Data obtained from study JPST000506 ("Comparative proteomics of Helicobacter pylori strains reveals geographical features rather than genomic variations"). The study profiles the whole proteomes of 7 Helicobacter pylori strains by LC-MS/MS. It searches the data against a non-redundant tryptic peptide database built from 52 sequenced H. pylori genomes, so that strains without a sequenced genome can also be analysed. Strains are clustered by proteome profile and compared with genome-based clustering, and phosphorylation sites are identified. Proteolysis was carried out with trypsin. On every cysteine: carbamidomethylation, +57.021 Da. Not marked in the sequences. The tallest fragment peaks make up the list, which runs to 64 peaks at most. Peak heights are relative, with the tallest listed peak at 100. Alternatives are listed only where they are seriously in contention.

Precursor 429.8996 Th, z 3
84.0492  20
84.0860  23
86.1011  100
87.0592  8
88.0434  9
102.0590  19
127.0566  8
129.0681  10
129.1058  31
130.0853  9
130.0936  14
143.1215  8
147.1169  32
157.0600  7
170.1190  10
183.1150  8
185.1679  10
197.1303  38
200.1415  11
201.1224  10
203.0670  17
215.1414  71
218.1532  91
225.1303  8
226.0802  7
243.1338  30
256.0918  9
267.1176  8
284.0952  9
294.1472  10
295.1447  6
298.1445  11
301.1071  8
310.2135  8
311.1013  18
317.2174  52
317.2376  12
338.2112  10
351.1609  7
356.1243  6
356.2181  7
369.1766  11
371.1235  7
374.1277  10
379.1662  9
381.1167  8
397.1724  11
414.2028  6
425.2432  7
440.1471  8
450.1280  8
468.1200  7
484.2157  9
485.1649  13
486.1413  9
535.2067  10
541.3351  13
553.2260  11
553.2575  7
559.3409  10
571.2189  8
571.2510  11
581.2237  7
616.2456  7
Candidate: EIISDGNELVAK (prob. 90%)
Modifications: none
Molecular formula: C55H94N14O21
Theoretical neutral mass: 1286.6718 Da
Precursor error: +4.0 ppm
Matched intensity: 32%
Cleavages seen: 5 of 11
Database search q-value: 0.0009
Matched peaks:
y2	218.1532
y3	317.2174
y5	559.3409
b2	243.1338
b3	356.2181
y1-NH3	130.0853
y2-NH3	201.1224
y5-H2O	541.3351
b3-H2O	338.2112
b4-H2O	425.2432
a2	215.1414
internal-SDGN	374.1277